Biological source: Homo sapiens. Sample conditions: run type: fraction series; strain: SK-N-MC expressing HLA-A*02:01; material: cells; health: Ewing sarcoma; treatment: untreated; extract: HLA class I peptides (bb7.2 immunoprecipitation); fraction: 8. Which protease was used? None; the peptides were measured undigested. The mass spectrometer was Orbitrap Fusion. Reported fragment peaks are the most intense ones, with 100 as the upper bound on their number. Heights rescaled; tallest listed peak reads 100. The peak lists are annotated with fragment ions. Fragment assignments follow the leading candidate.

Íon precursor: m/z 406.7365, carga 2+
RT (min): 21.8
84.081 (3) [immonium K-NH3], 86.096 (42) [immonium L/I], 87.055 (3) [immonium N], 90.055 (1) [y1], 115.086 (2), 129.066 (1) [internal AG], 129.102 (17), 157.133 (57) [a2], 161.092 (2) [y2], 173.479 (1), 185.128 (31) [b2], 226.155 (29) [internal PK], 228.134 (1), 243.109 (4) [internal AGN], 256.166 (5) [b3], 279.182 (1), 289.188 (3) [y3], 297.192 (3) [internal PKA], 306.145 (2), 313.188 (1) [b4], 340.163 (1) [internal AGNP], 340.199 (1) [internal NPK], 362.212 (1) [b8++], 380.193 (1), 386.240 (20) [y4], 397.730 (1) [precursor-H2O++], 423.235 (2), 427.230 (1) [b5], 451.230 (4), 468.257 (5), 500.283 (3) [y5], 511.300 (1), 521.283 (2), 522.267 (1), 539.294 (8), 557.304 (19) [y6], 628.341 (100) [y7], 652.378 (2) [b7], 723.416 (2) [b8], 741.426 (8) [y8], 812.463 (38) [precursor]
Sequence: ALAGNPKAA, 99%
PTMs: none; Mass error: +4.0 ppm; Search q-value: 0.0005; From protein: Methylated-DNA--protein-cysteine methyltransferase (MGMT, P16455); Location: 119-127; Residues whose order the peaks leave open: none